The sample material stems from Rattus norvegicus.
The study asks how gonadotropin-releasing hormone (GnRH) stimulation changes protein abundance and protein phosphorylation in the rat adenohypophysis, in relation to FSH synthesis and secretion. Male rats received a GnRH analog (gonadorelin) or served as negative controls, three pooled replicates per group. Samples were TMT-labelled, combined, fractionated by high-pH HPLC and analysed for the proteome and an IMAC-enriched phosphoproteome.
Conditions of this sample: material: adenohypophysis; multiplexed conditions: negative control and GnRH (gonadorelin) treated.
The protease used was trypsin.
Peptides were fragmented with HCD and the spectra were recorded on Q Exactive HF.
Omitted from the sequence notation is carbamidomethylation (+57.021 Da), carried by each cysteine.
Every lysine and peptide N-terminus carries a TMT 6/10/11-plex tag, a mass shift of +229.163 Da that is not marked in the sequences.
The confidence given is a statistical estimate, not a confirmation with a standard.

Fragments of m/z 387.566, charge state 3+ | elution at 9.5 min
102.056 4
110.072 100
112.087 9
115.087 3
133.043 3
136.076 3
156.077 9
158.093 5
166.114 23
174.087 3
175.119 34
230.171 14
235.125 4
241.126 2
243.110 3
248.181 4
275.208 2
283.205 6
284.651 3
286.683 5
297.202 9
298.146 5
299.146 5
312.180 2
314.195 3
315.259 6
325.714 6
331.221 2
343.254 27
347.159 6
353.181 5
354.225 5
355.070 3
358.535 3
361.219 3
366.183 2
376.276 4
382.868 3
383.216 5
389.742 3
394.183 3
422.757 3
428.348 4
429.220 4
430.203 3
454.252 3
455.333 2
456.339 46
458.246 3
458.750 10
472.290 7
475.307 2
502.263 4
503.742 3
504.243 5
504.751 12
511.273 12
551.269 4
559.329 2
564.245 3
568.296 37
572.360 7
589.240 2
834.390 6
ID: ILHGGAAHR (99%)
Molecular formula: C48[13C]4H86N17[15N]O12; Theoretical neutral mass: 1159.6777 Da; Matched intensity: 64%; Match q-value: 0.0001; Protein: 55 kDa erythrocyte membrane protein (Mpp1, Q6F6B2); Taxon: Rattus norvegicus
Annotation:
- H immonium, 110.07
- R-NH3 immonium, 112.09
- y1-NH3, 158.09
- y1, 175.12
- cleaved tag, 230.17
- y6^2, 284.65
- b3^2, 297.20
- y2, 312.18
- a1, 315.26
- b4^2, 325.71
- b1, 343.25
- y7^2, 353.18
- b5^2, 354.23
- y3, 383.22
- b6^2, 389.74
- a2, 428.35
- y4, 454.25
- b2, 456.34
- y5, 511.27
- y6-NH3, 551.27
- y6, 568.30